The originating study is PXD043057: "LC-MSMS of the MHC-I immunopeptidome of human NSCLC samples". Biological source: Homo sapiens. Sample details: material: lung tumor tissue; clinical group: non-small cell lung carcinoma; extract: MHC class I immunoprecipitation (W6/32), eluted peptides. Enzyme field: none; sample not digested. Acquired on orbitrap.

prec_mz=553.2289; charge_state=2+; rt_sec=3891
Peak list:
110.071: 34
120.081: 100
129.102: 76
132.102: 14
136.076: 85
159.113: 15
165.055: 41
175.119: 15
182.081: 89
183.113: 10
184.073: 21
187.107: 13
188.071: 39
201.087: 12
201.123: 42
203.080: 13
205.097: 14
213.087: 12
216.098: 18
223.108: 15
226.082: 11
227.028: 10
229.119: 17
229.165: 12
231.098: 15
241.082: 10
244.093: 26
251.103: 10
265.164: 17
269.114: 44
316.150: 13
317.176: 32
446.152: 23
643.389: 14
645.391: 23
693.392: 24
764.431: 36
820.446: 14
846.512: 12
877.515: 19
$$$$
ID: NESDLFMSY
Assignment confidence: 0.98
Chemical formula: C48H68N10O18S
Calculated mass: 1104.4434 Da
Precursor error: -0.1 ppm
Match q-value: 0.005
Species: Homo sapiens
Measured neutral mass: 1104.443 Da
Fragment annotation: y1 182.081 | y2 269.114 | b2 244.093 | b4 446.152 | y2-18 251.103 | b2-18 226.082 | a2 216.098 | internal SDL 316.150 | immonium F 120.081 | immonium Y 136.076